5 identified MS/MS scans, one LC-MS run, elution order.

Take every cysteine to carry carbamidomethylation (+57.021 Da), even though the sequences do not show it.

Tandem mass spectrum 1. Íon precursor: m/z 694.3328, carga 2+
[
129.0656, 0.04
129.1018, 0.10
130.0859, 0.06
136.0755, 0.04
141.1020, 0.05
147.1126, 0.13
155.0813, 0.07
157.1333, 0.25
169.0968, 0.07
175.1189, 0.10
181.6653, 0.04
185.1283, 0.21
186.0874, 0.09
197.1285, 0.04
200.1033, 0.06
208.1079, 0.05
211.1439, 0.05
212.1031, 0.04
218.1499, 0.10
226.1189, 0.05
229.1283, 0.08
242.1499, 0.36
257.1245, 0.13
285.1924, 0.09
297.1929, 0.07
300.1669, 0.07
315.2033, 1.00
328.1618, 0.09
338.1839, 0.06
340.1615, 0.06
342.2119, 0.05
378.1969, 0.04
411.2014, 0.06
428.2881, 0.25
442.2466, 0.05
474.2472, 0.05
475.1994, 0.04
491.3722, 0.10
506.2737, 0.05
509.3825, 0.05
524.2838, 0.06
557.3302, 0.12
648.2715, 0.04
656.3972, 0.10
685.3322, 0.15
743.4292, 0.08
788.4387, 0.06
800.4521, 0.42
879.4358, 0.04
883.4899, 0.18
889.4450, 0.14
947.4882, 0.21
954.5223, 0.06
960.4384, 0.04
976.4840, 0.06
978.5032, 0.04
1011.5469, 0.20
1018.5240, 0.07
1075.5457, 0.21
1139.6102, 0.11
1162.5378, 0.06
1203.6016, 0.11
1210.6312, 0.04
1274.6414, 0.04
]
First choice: QPGESPEQFVNR [strong]
What each peak is:
[
129.0656, 0.04 [none]
129.1018, 0.10 [none]
130.0859, 0.06 [none]
136.0755, 0.04 [none]
141.1020, 0.05 [none]
147.1126, 0.13 [none]
155.0813, 0.07 [none]
157.1333, 0.25 [none]
169.0968, 0.07 [none]
175.1189, 0.10 [y1]
181.6653, 0.04 [none]
185.1283, 0.21 [none]
186.0874, 0.09 [none]
197.1285, 0.04 [none]
200.1033, 0.06 [none]
208.1079, 0.05 [b2-H2O]
211.1439, 0.05 [none]
212.1031, 0.04 [none]
218.1499, 0.10 [none]
226.1189, 0.05 [b2]
229.1283, 0.08 [none]
242.1499, 0.36 [none]
257.1245, 0.13 [none]
285.1924, 0.09 [none]
297.1929, 0.07 [none]
300.1669, 0.07 [none]
315.2033, 1.00 [none]
328.1618, 0.09 [none]
338.1839, 0.06 [none]
340.1615, 0.06 [none]
342.2119, 0.05 [none]
378.1969, 0.04 [none]
411.2014, 0.06 [none]
428.2881, 0.25 [none]
442.2466, 0.05 [none]
474.2472, 0.05 [none]
475.1994, 0.04 [none]
491.3722, 0.10 [none]
506.2737, 0.05 [none]
509.3825, 0.05 [none]
524.2838, 0.06 [none]
557.3302, 0.12 [none]
648.2715, 0.04 [none]
656.3972, 0.10 [none]
685.3322, 0.15 [precursor-H2O(2+)]
743.4292, 0.08 [none]
788.4387, 0.06 [none]
800.4521, 0.42 [none]
879.4358, 0.04 [none]
883.4899, 0.18 [none]
889.4450, 0.14 [y7]
947.4882, 0.21 [none]
954.5223, 0.06 [none]
960.4384, 0.04 [none]
976.4840, 0.06 [y8]
978.5032, 0.04 [none]
1011.5469, 0.20 [none]
1018.5240, 0.07 [none]
1075.5457, 0.21 [none]
1139.6102, 0.11 [none]
1162.5378, 0.06 [y10]
1203.6016, 0.11 [none]
1210.6312, 0.04 [none]
1274.6414, 0.04 [none]
]
Likely also present: IAGAGAM(+15.99)GSVELPAK/2 at m/z 694.37, with 147.1126 -> y1; 185.1283 -> b2; 218.1499 -> y2; 242.1499 -> b3; 315.2033 -> y3; 428.2881 -> y4; 557.3302 -> y5; 656.3972 -> y6; 743.4292 -> y7; 800.4521 -> y8; 947.4882 -> y9; 960.4384 -> b11; 1018.5240 -> y10; 1075.5457 -> y11; 1203.6016 -> y13; 1274.6414 -> y14

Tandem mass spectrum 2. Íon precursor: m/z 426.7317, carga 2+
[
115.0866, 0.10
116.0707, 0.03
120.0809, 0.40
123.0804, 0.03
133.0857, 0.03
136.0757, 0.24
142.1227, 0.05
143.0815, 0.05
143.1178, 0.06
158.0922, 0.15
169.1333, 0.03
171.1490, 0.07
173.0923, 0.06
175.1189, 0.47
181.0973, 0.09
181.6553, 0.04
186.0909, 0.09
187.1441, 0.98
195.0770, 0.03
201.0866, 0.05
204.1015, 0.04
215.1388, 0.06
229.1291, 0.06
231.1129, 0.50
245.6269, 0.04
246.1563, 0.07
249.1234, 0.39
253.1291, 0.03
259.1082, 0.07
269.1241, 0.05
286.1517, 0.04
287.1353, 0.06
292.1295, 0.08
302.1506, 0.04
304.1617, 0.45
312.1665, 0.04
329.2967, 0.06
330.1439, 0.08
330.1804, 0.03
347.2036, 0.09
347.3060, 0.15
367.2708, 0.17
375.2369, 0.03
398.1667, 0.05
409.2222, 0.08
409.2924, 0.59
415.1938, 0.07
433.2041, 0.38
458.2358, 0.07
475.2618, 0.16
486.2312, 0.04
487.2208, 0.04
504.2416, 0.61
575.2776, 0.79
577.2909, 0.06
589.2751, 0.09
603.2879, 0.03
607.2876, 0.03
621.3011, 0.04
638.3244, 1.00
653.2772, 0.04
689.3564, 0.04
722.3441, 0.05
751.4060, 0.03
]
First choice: TIYQTAR [very strong]
What each peak is:
[
115.0866, 0.10 [none]
116.0707, 0.03 [none]
120.0809, 0.40 [none]
123.0804, 0.03 [none]
133.0857, 0.03 [none]
136.0757, 0.24 [Imm-Y]
142.1227, 0.05 [none]
143.0815, 0.05 [none]
143.1178, 0.06 [none]
158.0922, 0.15 [y1-NH3]
169.1333, 0.03 [none]
171.1490, 0.07 [none]
173.0923, 0.06 [none]
175.1189, 0.47 [y1]
181.0973, 0.09 [none]
181.6553, 0.04 [none]
186.0909, 0.09 [none]
187.1441, 0.98 [a2]
195.0770, 0.03 [none]
201.0866, 0.05 [none]
204.1015, 0.04 [none]
215.1388, 0.06 [b2]
229.1291, 0.06 [y2-NH3]
231.1129, 0.50 [none]
245.6269, 0.04 [none]
246.1563, 0.07 [y2]
249.1234, 0.39 [none]
253.1291, 0.03 [none]
259.1082, 0.07 [none]
269.1241, 0.05 [none]
286.1517, 0.04 [none]
287.1353, 0.06 [none]
292.1295, 0.08 [none]
302.1506, 0.04 [none]
304.1617, 0.45 [none]
312.1665, 0.04 [none]
329.2967, 0.06 [none]
330.1439, 0.08 [none]
330.1804, 0.03 [y3-NH3]
347.2036, 0.09 [y3]
347.3060, 0.15 [none]
367.2708, 0.17 [none]
375.2369, 0.03 [none]
398.1667, 0.05 [none]
409.2222, 0.08 [none]
409.2924, 0.59 [none]
415.1938, 0.07 [none]
433.2041, 0.38 [none]
458.2358, 0.07 [y4-NH3]
475.2618, 0.16 [y4]
486.2312, 0.04 [none]
487.2208, 0.04 [none]
504.2416, 0.61 [none]
575.2776, 0.79 [none]
577.2909, 0.06 [none]
589.2751, 0.09 [none]
603.2879, 0.03 [none]
607.2876, 0.03 [none]
621.3011, 0.04 [y5-NH3]
638.3244, 1.00 [y5]
653.2772, 0.04 [none]
689.3564, 0.04 [none]
722.3441, 0.05 [none]
751.4060, 0.03 [y6]
]
Likely also present: EFAAEER/2 at m/z 426.20, with 304.1617 -> y2; 433.2041 -> y3; 504.2416 -> y4; 575.2776 -> y5; 722.3441 -> y6

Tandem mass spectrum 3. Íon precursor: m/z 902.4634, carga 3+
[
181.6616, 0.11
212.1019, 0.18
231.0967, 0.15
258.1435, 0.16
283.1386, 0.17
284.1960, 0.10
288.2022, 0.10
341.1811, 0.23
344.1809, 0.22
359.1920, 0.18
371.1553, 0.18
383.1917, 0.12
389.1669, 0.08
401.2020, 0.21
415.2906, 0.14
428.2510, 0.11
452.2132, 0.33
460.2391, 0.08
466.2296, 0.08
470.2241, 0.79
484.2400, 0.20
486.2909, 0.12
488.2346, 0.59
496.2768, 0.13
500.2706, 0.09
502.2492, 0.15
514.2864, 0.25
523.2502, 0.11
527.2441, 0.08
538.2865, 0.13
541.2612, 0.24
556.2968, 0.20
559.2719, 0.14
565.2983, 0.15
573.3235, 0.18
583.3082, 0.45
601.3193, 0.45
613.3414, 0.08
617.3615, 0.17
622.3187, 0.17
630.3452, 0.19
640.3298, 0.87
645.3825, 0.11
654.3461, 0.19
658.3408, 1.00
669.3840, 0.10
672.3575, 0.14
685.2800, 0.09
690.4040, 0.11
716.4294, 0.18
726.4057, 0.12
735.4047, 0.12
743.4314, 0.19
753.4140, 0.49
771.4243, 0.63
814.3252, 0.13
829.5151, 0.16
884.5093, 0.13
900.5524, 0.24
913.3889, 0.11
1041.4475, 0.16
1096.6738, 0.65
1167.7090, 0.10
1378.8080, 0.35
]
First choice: (+42.01)-MLPETNQDEVQPNAPVALVTVEIR [strong]
What each peak is:
[
181.6616, 0.11 [none]
212.1019, 0.18 [none]
231.0967, 0.15 [none]
258.1435, 0.16 [none]
283.1386, 0.17 [none]
284.1960, 0.10 [none]
288.2022, 0.10 [y2]
341.1811, 0.23 [none]
344.1809, 0.22 [none]
359.1920, 0.18 [none]
371.1553, 0.18 [none]
383.1917, 0.12 [none]
389.1669, 0.08 [none]
401.2020, 0.21 [none]
415.2906, 0.14 [none]
428.2510, 0.11 [none]
452.2132, 0.33 [none]
460.2391, 0.08 [none]
466.2296, 0.08 [none]
470.2241, 0.79 [none]
484.2400, 0.20 [none]
486.2909, 0.12 [none]
488.2346, 0.59 [none]
496.2768, 0.13 [none]
500.2706, 0.09 [none]
502.2492, 0.15 [none]
514.2864, 0.25 [none]
523.2502, 0.11 [none]
527.2441, 0.08 [none]
538.2865, 0.13 [none]
541.2612, 0.24 [none]
556.2968, 0.20 [none]
559.2719, 0.14 [none]
565.2983, 0.15 [none]
573.3235, 0.18 [none]
583.3082, 0.45 [none]
601.3193, 0.45 [none]
613.3414, 0.08 [none]
617.3615, 0.17 [y5]
622.3187, 0.17 [none]
630.3452, 0.19 [none]
640.3298, 0.87 [none]
645.3825, 0.11 [none]
654.3461, 0.19 [none]
658.3408, 1.00 [none]
669.3840, 0.10 [none]
672.3575, 0.14 [none]
685.2800, 0.09 [none]
690.4040, 0.11 [none]
716.4294, 0.18 [y6]
726.4057, 0.12 [none]
735.4047, 0.12 [none]
743.4314, 0.19 [none]
753.4140, 0.49 [none]
771.4243, 0.63 [none]
814.3252, 0.13 [none]
829.5151, 0.16 [y7]
884.5093, 0.13 [none]
900.5524, 0.24 [y8]
913.3889, 0.11 [none]
1041.4475, 0.16 [none]
1096.6738, 0.65 [y10]
1167.7090, 0.10 [y11]
1378.8080, 0.35 [y13]
]

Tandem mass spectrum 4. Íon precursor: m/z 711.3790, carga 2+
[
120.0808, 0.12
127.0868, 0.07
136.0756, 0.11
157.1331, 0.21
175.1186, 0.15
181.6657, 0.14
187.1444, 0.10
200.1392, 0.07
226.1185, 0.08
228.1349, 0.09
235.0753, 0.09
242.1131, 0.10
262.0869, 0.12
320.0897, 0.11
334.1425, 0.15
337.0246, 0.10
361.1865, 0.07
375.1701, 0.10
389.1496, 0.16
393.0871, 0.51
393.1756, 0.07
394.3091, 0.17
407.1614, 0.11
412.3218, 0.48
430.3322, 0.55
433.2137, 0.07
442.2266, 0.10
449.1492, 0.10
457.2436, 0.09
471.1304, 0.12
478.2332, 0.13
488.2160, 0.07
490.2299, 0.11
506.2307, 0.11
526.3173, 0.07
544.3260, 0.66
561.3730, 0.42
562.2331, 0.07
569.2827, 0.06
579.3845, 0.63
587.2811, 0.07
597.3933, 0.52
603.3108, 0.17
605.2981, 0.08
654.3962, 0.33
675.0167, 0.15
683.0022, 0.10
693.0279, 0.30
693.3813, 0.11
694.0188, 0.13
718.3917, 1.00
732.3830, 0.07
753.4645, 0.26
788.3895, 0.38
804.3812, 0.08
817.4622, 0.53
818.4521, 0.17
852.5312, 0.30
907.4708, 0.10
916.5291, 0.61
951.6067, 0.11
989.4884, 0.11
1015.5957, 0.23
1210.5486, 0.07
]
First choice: ATSM(+15.99)VVVPVM(+15.99)LSR [strong]
What each peak is:
[
120.0808, 0.12 [none]
127.0868, 0.07 [none]
136.0756, 0.11 [none]
157.1331, 0.21 [none]
175.1186, 0.15 [y1]
181.6657, 0.14 [none]
187.1444, 0.10 [none]
200.1392, 0.07 [none]
226.1185, 0.08 [none]
228.1349, 0.09 [none]
235.0753, 0.09 [none]
242.1131, 0.10 [b3-H2O]
262.0869, 0.12 [none]
320.0897, 0.11 [none]
334.1425, 0.15 [internal SM(+15.99)V]
337.0246, 0.10 [none]
361.1865, 0.07 [none]
375.1701, 0.10 [none]
389.1496, 0.16 [b4-H2O]
393.0871, 0.51 [none]
393.1756, 0.07 [none]
394.3091, 0.17 [none]
407.1614, 0.11 [b4]
412.3218, 0.48 [none]
430.3322, 0.55 [none]
433.2137, 0.07 [internal SM(+15.99)VV]
442.2266, 0.10 [none]
449.1492, 0.10 [none]
457.2436, 0.09 [none]
471.1304, 0.12 [none]
478.2332, 0.13 [a5]
488.2160, 0.07 [b5-H2O]
490.2299, 0.11 [none]
506.2307, 0.11 [b5]
526.3173, 0.07 [none]
544.3260, 0.66 [none]
561.3730, 0.42 [none]
562.2331, 0.07 [none]
569.2827, 0.06 [none]
579.3845, 0.63 [none]
587.2811, 0.07 [b6-H2O]
597.3933, 0.52 [none]
603.3108, 0.17 [none]
605.2981, 0.08 [b6]
654.3962, 0.33 [y6-CH4SO]
675.0167, 0.15 [none]
683.0022, 0.10 [none]
693.0279, 0.30 [none]
693.3813, 0.11 [none]
694.0188, 0.13 [none]
718.3917, 1.00 [y6]
732.3830, 0.07 [none]
753.4645, 0.26 [y7-CH4SO]
788.3895, 0.38 [none]
804.3812, 0.08 [none]
817.4622, 0.53 [y7]
818.4521, 0.17 [none]
852.5312, 0.30 [y8-CH4SO]
907.4708, 0.10 [none]
916.5291, 0.61 [y8]
951.6067, 0.11 [y9-CH4SO]
989.4884, 0.11 [none]
1015.5957, 0.23 [y9]
1210.5486, 0.07 [none]
]

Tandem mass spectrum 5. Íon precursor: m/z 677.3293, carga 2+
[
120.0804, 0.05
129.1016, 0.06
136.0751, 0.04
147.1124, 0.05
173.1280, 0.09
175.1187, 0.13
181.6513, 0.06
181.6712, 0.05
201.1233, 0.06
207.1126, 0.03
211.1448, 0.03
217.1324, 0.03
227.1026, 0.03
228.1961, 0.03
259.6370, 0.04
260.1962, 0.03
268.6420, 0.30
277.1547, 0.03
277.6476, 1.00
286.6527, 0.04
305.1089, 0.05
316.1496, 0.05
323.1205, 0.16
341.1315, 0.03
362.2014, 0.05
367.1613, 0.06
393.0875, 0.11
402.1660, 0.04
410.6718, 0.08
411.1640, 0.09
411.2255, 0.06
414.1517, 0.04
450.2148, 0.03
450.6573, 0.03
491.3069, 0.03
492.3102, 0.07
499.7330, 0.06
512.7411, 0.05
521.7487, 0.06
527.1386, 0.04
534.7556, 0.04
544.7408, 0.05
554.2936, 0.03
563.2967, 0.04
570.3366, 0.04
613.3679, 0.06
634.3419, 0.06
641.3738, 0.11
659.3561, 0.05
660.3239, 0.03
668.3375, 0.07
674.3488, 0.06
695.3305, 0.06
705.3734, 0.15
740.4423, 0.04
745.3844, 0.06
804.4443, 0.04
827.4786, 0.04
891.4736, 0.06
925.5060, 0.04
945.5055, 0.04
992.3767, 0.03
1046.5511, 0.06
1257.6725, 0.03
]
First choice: SLDM(+15.99)SVAALAGM(+15.99)R [very strong]
What each peak is:
[
120.0804, 0.05 [none]
129.1016, 0.06 [none]
136.0751, 0.04 [none]
147.1124, 0.05 [none]
173.1280, 0.09 [a2]
175.1187, 0.13 [y1]
181.6513, 0.06 [none]
181.6712, 0.05 [none]
201.1233, 0.06 [b2]
207.1126, 0.03 [none]
211.1448, 0.03 [none]
217.1324, 0.03 [none]
227.1026, 0.03 [none]
228.1961, 0.03 [none]
259.6370, 0.04 [none]
260.1962, 0.03 [none]
268.6420, 0.30 [none]
277.1547, 0.03 [none]
277.6476, 1.00 [none]
286.6527, 0.04 [none]
305.1089, 0.05 [none]
316.1496, 0.05 [b3]
323.1205, 0.16 [none]
341.1315, 0.03 [none]
362.2014, 0.05 [none]
367.1613, 0.06 [none]
393.0875, 0.11 [none]
402.1660, 0.04 [none]
410.6718, 0.08 [none]
411.1640, 0.09 [none]
411.2255, 0.06 [none]
414.1517, 0.04 [none]
450.2148, 0.03 [y4]
450.6573, 0.03 [none]
491.3069, 0.03 [none]
492.3102, 0.07 [none]
499.7330, 0.06 [none]
512.7411, 0.05 [none]
521.7487, 0.06 [none]
527.1386, 0.04 [none]
534.7556, 0.04 [none]
544.7408, 0.05 [none]
554.2936, 0.03 [none]
563.2967, 0.04 [y5]
570.3366, 0.04 [y6-CH4SO]
613.3679, 0.06 [none]
634.3419, 0.06 [y6]
641.3738, 0.11 [y7-CH4SO]
659.3561, 0.05 [none]
660.3239, 0.03 [none]
668.3375, 0.07 [none]
674.3488, 0.06 [none]
695.3305, 0.06 [none]
705.3734, 0.15 [y7]
740.4423, 0.04 [y8-CH4SO]
745.3844, 0.06 [none]
804.4443, 0.04 [y8]
827.4786, 0.04 [y9-CH4SO]
891.4736, 0.06 [y9]
925.5060, 0.04 [none]
945.5055, 0.04 [none]
992.3767, 0.03 [none]
1046.5511, 0.06 [none]
1257.6725, 0.03 [none]
]

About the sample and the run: In terms of species, the sample is from Mycobacterium tuberculosis H37Rv. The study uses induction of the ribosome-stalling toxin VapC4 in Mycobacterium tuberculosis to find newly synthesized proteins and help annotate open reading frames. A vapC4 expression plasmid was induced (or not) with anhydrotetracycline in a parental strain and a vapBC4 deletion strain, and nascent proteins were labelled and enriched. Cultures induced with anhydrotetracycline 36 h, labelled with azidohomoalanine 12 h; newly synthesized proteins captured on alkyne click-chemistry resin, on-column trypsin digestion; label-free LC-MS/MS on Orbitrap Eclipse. The protein sample was treated with trypsin for digestion. Note that the instrument was Orbitrap Eclipse.